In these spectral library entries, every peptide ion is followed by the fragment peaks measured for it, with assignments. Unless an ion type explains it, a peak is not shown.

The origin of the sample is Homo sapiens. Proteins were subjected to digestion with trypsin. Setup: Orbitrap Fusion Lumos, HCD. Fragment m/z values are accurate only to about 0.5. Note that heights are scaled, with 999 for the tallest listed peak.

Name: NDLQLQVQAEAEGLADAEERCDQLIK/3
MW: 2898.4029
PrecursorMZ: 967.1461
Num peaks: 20
230.1 750 b2
242.1 403 y2-H2O
260.1 260 y2
326.1 237 b3-NH3
343.1 945 b3
360.1 256 y6 2+
454.1 264 b4-NH3
471.2 589 b4
501.3 359 y4
584.2 471 b5
689.8 231 b13-H2O 2+
881.4 413 y16 2+
1045.1 916 y19 2+
1094.7 988 y20 2+
1158.8 950 y21 2+
1204.7 284 y10
1215.3 999 y22 2+
1390.6 260 y12
1391.5 243 y12 iso1
1560.6 243 y14
Assignment confidence: 0.99

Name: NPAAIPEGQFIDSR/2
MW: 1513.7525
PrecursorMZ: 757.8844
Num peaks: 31
195.2 26 b2-NH3
212.2 155 b2
262.2 166 y2
265.2 46 b3-H2O
266.2 83 b3-NH3
283.2 153 b3
336.2 29 b4-H2O
337.2 166 b4-NH3
354.2 419 b4
355.2 47 b4 iso1
377.2 12 y3
439.3 39 a5
450.3 60 b5-NH3
451.3 11 b5-NH3 iso1
467.3 64 b5
468.3 11 b5 iso1
524.9 49 y9 2+
637.4 12 y5
822.4 73 y7
823.4 20 y7 iso1
951.5 25 y8
1030.5 27 y9-H2O
1031.5 32 y9-NH3
1048.5 999 y9
1049.4 430 y9 iso1
1161.5 144 y10
1162.5 68 y10 iso1
1232.5 132 y11
1233.6 69 y11 iso1
1303.6 35 y12
1304.6 22 y12 iso1
Assignment confidence: 0.99